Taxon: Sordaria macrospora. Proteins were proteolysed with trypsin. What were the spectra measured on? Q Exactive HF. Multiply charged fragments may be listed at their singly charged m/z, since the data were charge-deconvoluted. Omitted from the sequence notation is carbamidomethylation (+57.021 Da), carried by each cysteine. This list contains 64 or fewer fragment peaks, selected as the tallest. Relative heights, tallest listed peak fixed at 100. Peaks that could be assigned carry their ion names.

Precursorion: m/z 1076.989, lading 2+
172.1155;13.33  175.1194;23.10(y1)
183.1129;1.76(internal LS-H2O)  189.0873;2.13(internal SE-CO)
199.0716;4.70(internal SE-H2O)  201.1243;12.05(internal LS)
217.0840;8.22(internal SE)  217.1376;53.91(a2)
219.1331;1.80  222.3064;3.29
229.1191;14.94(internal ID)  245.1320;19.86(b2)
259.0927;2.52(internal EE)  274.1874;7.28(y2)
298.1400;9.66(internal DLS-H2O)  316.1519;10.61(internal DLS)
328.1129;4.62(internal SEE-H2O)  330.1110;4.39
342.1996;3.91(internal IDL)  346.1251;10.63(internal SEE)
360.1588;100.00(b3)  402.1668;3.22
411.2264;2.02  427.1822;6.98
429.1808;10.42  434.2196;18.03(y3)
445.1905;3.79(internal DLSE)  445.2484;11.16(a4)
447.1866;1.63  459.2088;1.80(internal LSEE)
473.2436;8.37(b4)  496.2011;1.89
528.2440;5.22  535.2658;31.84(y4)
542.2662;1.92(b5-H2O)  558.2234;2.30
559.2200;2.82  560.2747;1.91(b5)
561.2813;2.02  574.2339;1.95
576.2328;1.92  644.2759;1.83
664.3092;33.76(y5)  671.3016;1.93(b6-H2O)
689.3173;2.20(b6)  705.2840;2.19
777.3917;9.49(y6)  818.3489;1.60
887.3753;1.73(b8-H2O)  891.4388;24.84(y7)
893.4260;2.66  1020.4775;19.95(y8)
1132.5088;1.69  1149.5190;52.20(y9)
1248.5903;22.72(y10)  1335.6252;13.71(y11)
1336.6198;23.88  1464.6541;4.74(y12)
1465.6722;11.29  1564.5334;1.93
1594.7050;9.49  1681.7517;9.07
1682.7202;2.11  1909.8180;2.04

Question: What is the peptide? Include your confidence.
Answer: MIDLSEESVEENIETCVR
Est. probability: 99%
Other candidates: none